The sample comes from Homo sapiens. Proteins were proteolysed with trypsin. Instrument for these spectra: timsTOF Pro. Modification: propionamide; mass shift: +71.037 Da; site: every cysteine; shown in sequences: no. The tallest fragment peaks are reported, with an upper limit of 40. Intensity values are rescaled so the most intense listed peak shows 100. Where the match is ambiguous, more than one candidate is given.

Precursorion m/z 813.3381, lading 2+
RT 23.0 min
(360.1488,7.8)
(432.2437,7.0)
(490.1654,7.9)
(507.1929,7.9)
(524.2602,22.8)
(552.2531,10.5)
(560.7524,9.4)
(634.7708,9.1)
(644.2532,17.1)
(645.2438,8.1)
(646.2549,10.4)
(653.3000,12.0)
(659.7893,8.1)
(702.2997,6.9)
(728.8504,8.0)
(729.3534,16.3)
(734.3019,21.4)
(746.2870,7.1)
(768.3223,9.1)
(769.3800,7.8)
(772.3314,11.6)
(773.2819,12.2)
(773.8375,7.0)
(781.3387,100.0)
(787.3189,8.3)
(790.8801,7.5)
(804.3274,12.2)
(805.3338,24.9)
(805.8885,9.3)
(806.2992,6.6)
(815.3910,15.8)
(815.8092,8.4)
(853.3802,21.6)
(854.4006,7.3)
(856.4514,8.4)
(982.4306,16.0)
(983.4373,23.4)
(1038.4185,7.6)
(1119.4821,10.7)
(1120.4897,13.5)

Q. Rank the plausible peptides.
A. ASSNM[+15.9949]HEAEEWYR 99%

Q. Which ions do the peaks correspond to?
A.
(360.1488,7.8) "b4"
(432.2437,7.0) "none"
(490.1654,7.9) "b5-NH3"
(507.1929,7.9) "b5"
(524.2602,22.8) "y3"
(552.2531,10.5) "none"
(560.7524,9.4) "none"
(634.7708,9.1) "none"
(644.2532,17.1) "b6"
(645.2438,8.1) "none"
(646.2549,10.4) "none"
(653.3000,12.0) "y4"
(659.7893,8.1) "none"
(702.2997,6.9) "y11-CH4SO^2+"
(728.8504,8.0) "none"
(729.3534,16.3) "none"
(734.3019,21.4) "y11^2+"
(746.2870,7.1) "none"
(768.3223,9.1) "none"
(769.3800,7.8) "none"
(772.3314,11.6) "none"
(773.2819,12.2) "b7"
(773.8375,7.0) "none"
(781.3387,100.0) "precursor-CH4SO^2+"
(787.3189,8.3) "none"
(790.8801,7.5) "none"
(804.3274,12.2) "precursor-H2O^2+"
(805.3338,24.9) "none"
(805.8885,9.3) "none"
(806.2992,6.6) "none"
(815.3910,15.8) "none"
(815.8092,8.4) "none"
(853.3802,21.6) "y6"
(854.4006,7.3) "none"
(856.4514,8.4) "none"
(982.4306,16.0) "y7"
(983.4373,23.4) "none"
(1038.4185,7.6) "none"
(1119.4821,10.7) "y8"
(1120.4897,13.5) "y8 13C"

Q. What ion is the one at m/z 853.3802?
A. Assignment for m/z 853.3802: y6, i.e. the last 6 residues (AEEWYR), charge 1+.

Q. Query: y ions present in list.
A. y3, y4, y6, y7, y8 and y11.